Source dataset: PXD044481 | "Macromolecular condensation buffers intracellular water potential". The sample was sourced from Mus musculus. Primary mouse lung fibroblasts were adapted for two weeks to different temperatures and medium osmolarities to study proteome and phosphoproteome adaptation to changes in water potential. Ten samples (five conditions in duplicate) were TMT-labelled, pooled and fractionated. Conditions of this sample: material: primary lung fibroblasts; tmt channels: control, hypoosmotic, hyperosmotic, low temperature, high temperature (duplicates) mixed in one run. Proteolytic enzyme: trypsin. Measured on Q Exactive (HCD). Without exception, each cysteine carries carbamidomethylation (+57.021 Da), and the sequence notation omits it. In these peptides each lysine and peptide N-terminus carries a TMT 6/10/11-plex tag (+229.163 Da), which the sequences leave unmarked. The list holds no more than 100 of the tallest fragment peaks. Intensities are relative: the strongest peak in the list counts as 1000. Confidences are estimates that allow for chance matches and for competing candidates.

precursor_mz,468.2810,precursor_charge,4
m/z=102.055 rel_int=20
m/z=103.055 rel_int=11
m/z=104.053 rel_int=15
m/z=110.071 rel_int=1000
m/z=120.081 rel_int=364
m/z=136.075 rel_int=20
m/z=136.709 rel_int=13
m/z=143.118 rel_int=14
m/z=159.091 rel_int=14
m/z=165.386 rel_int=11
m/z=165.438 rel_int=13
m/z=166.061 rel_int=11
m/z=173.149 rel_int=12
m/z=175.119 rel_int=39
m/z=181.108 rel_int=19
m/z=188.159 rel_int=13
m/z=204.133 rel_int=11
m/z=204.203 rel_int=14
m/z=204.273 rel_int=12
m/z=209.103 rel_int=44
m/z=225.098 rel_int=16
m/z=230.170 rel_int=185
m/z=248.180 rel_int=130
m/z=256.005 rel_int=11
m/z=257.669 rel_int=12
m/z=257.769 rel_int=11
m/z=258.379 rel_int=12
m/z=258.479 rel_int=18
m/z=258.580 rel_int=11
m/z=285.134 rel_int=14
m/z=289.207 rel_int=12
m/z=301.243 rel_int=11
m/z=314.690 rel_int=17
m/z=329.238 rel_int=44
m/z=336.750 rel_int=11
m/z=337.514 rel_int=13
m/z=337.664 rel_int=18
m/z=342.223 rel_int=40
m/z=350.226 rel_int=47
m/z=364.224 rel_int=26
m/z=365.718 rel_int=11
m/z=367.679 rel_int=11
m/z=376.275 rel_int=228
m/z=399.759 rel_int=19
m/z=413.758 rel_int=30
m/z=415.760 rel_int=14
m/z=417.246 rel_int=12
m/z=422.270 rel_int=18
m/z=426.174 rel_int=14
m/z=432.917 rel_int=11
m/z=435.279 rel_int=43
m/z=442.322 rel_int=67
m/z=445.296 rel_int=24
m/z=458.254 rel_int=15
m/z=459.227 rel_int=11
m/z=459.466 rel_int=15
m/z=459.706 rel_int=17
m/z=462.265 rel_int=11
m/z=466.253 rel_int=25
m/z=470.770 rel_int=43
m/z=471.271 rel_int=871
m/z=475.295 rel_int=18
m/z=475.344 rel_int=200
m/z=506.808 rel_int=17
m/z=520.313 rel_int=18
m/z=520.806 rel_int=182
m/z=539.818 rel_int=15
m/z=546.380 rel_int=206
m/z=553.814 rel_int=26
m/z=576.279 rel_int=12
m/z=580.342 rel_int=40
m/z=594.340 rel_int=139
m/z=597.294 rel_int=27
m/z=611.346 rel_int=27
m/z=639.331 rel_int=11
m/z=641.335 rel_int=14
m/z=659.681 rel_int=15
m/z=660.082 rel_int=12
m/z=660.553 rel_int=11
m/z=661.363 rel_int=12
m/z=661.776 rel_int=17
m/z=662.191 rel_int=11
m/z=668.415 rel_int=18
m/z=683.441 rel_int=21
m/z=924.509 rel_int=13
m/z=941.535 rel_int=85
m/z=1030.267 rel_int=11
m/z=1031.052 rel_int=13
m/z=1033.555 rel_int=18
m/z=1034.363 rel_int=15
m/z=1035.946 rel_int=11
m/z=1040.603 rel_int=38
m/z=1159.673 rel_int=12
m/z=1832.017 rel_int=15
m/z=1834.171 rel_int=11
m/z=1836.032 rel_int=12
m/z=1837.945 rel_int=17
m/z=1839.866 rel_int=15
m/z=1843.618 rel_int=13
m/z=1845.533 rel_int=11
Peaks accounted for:
376.275 y1 +K
475.344 y2 +V
546.380 y3 +A
683.441 y4 +H
342.223 y4²⁺
415.760 y5²⁺ +F
257.669 b2²⁺ +RQ
314.690 b3²⁺ +N
364.224 b4²⁺ +V
413.758 b5²⁺ +V
941.535 b6 +D
471.271 b6²⁺
1040.603 b7 +V
520.806 b7²⁺
594.340 b8²⁺ +F
611.346 b3-NH3
924.509 b6-NH3
462.265 b6-H2O²⁺
181.108 int(HA-CO)
209.103 int(HA)
285.134 int(FH)
110.071 immonium H
120.081 immonium F
230.170 intact tag
Best hit: RQNVVDVFHAVK
Estimated confidence: 0.99
Also possible: none found
Molecular formula: C79[13C]8H142N22[15N]2O21; Precursor error: -2.2 ppm; Share of listed intensity explained: 73%